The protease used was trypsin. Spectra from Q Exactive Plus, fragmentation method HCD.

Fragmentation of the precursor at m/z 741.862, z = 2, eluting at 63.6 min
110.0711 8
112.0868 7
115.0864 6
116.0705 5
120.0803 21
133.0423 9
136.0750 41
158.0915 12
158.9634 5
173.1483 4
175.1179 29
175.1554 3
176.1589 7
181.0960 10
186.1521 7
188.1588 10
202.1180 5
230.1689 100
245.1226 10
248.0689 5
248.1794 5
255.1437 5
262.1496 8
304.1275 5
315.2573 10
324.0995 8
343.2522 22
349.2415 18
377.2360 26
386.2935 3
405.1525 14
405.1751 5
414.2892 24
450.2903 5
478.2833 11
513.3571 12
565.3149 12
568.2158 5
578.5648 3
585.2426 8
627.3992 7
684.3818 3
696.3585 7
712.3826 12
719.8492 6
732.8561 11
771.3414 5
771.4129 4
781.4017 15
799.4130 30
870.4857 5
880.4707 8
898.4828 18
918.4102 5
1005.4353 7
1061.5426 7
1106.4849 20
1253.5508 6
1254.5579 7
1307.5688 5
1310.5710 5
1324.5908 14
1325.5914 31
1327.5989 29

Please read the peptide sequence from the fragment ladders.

Since the precursor at m/z 741.862 has charge 2+, its neutral mass is 1481.709 Da.

Stepping through the y ions from the C-terminus, beginning from water plus a proton (19.018):
y1 175.1179: +156.1001 = R
y2 262.1496: +87.0317 = S
y4 585.2426: +323.0930 = possibly C(+57.02) + Y (order not shown)
y? 771.3414: +186.0988 = possibly W, or S + V (order not shown)
y? 918.4102: +147.0688 = F
y? 1005.4353: +87.0251 = S
y? 1106.4849: +101.0496 = T
Spacing between the final y ion and MH+: 376.23 = F with the terminal +229.16

b series, N-terminal end first, starting from the mass of a proton (1.007):
b1 377.2360: +376.2287 = F with the terminal +229.16
b2 478.2833: +101.0473 = T
b3 565.3149: +87.0316 = S
b4 712.3826: +147.0677 = F
b5 799.4130: +87.0304 = S
b6 898.4828: +99.0698 = V
b7 1061.5426: +163.0598 = Y
Final b -> MH+ less water: 403.16 = an unassigned stretch

From b 1061.5426, y 262.1496 and the neutral mass: 160.03 = C(+57.02)

The matching sequence is [TMT6plex]-FTSFSVYC[Carbamidomethyl]SR, which has a calculated mass of 1481.718 Da.

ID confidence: 0.99
Ion assignments:
230.1689,tag ion
136.0750,immonium Y
799.4130,b5
175.1179,y1
377.2360,b1
120.0803,immonium F
1106.4849,y9
349.2415,a1
898.4828,b6
781.4017,b5-H2O
405.1525,y3-NH3
712.3826,b4
158.0915,y1-NH3
565.3149,b3
732.8561,precursor-H2O++
478.2833,b2
245.1226,y2-NH3
133.0423,immonium C(cam)
585.2426,y4
262.1496,y2
880.4707,b6-H2O
324.0995,int. YC[Carbamidomethyl]
1061.5426,b7
112.0868,immonium R-NH3
1005.4353,y8
771.3414,y6
870.4857,a6
568.2158,y4-NH3
450.2903,a2
248.0689,int. C[Carbamidomethyl]S
918.4102,y7